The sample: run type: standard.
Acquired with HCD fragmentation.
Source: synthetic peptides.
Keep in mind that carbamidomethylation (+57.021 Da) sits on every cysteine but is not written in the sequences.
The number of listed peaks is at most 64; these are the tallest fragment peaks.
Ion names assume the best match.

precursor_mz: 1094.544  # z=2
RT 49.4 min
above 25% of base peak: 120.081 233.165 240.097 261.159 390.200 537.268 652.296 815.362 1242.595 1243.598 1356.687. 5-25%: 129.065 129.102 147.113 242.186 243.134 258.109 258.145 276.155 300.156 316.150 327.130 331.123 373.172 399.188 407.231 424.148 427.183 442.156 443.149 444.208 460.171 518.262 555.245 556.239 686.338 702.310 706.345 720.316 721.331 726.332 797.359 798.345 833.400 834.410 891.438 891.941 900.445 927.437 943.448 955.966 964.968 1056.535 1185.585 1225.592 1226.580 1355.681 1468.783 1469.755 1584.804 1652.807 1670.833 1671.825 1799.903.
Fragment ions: 120.081 -> immonium F, 129.102 -> y1-H2O, 147.113 -> y1, 233.165 -> a2, 240.097 -> internal EQ-H2O, 242.186 -> internal LK, 243.134 -> internal IE, 258.109 -> internal EQ, 258.145 -> y2-H2O, 261.159 -> b2, 276.155 -> y2, 300.156 -> internal LGE, 316.150 -> internal SDL, 331.123 -> internal QSD, 373.172 -> y3-NH3, 390.200 -> b3, 444.208 -> internal QSDL, 518.262 -> b4, 537.268 -> y4, 652.296 -> y5, 702.310 -> b6-H2O, 720.316 -> b6, 797.359 -> y6-H2O, 798.345 -> y6-NH3, 815.362 -> y6, 833.400 -> b7, 891.438 -> b15-NH3^2, 891.941 -> b15-NH3^2 iso1, 943.448 -> y7, 955.966 -> y16-NH3^2, 1056.535 -> y8, 1185.585 -> y9, 1225.592 -> y10-NH3, 1242.595 -> y10, 1355.681 -> y11, 1356.687 -> b12-NH3, 1468.783 -> y12, 1652.807 -> y14-H2O, 1670.833 -> y14
Peptide call: FIEQSDLLGELKYDFNEK - very strong
Modifications: none
Bonds covered: 14 of 17
Observed mass: 2187.073 Da
Stretches of unproven order: F1-I2, S5-D6, F15-N16